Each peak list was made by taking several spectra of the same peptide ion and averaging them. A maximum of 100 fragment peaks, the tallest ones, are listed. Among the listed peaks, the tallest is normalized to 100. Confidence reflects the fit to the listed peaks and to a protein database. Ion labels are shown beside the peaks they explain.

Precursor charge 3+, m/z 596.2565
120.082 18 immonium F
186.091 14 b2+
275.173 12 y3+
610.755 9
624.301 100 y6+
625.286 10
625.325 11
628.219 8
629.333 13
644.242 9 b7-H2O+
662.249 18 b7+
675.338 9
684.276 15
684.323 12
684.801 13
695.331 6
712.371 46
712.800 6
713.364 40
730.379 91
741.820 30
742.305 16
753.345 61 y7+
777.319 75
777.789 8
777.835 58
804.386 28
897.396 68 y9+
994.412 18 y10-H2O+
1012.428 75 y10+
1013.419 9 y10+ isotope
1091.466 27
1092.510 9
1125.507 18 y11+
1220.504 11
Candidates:
#1 GQNGSAM[Oxidation]IDGSESFDGAK 0.90
Modifications: oxidation on M7; Formula: C71H111N21O31S; Theoretical neutral mass: 1785.7476 Da; Cleavages seen: 7 of 17

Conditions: The sample was obtained from Zea mays. Peptide fragmentation: CID.